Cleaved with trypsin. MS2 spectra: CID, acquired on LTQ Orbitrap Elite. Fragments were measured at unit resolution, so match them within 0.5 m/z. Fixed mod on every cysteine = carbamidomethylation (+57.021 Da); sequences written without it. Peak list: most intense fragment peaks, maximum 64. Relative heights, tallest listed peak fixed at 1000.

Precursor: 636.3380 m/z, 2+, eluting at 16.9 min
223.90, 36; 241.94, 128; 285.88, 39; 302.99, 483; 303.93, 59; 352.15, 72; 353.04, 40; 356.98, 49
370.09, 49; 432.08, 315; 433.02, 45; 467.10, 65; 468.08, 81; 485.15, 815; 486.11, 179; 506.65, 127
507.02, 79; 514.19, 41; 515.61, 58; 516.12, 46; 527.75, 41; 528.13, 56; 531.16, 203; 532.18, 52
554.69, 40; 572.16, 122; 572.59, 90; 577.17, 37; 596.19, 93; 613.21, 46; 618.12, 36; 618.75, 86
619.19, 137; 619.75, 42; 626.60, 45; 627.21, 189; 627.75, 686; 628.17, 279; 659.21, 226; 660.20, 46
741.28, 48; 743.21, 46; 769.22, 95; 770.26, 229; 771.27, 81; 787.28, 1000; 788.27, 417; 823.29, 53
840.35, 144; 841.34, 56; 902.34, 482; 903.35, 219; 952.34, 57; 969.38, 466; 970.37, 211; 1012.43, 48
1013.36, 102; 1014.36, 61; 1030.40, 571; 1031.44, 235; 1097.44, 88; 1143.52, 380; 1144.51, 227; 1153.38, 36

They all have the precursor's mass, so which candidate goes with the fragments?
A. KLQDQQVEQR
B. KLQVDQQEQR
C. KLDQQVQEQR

(A)
Matched b and y ions: 18 for A, 14 for B and 15 for C.

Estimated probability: 99%
Fragment annotation: 787.28 is y6, 485.15 is b4, 1030.40 is y8, 302.99 is y2, 902.34 is y7, 969.38 is b8, 788.27 is y6+i, 1143.52 is y9, 432.08 is y3, 628.17 is prec-NH3^2, 1031.44 is y8+i, 770.26 is y6-NH3, 1144.51 is y9+i, 659.21 is y5, 903.35 is y7+i, 970.37 is b8+i, 531.16 is y4, 627.21 is prec-H2O^2, 486.11 is b4+i, 840.35 is b7, 241.94 is b2, 506.65 is y8-H2O^2, 572.16 is y9^2, 1013.36 is y8-NH3, 769.22 is y6-H2O, 596.19 is b5-NH3, 1097.44 is b9, 771.27 is y6-NH3+i, 468.08 is b4-NH3, 352.15 is b3-H2O, 467.10 is b4-H2O, 1014.36 is y8-NH3+i, 515.61 is y8^2, 952.34 is b8-NH3, 841.34 is b7+i, 823.29 is b7-NH3, 532.18 is y4+i, 370.09 is b3, 741.28 is b6, 1012.43 is y8-H2O, 613.21 is b5, 660.20 is y5+i, 433.02 is y3+i, 514.19 is y4-NH3